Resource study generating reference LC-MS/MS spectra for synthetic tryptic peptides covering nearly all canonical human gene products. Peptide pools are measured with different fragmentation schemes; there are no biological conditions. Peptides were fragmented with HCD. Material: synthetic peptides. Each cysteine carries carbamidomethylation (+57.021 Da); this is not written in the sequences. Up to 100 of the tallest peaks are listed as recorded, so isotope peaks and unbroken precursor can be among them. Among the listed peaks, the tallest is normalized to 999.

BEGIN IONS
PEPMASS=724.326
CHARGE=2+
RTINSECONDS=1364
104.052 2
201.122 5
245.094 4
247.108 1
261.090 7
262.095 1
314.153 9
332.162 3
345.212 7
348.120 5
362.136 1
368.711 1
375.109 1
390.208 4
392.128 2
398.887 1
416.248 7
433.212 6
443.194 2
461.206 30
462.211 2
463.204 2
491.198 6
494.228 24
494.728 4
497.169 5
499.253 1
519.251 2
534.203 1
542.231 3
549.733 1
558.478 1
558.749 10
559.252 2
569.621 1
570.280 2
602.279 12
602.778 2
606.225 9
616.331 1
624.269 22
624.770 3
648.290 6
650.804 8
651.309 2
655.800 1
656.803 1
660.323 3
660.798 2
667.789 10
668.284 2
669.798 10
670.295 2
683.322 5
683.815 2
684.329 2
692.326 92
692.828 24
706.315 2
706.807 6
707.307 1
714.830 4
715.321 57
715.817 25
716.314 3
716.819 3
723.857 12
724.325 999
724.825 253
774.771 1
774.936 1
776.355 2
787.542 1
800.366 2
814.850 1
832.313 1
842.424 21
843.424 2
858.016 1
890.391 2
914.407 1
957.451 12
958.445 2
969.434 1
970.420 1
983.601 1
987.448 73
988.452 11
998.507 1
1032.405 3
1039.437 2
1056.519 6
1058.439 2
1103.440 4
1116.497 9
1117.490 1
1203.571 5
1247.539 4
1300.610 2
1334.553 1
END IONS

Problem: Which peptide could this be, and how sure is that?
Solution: LSMEPNQEETNR
Chance of being right: 99%

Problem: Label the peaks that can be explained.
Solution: 104.052 -> imm M; 201.122 -> b_2; 261.090 -> int ME; 262.095 -> int ME+i; 314.153 -> b_3-H2O; 332.162 -> b_3; 348.120 -> int SME; 390.208 -> y_3; 433.212 -> a_4; 443.194 -> b_4-H2O; 461.206 -> b_4; 462.211 -> b_4+i; 494.228 -> y_8²⁺; 494.728 -> y_8²⁺+i; 519.251 -> y_4; 549.733 -> y_9-H2O²⁺; 558.749 -> y_9²⁺; 559.252 -> y_9²⁺+i; 624.269 -> y_10²⁺; 624.770 -> y_10²⁺+i; 648.290 -> y_5; 667.789 -> y_11²⁺; 715.321 -> parent-H2O²⁺; 715.817 -> parent-H2O²⁺+i; 716.314 -> parent-H2O²⁺+2i; 716.819 -> parent-H2O²⁺+3i; 724.325 -> parent²⁺; 724.825 -> parent²⁺+i; 776.355 -> y_6; 800.366 -> b_7; 890.391 -> y_7; 969.434 -> y_8-H2O; 970.420 -> y_8-NH3; 987.448 -> y_8; 988.452 -> y_8+i; 1058.439 -> b_9; 1116.497 -> y_9; 1247.539 -> y_10; 1334.553 -> y_11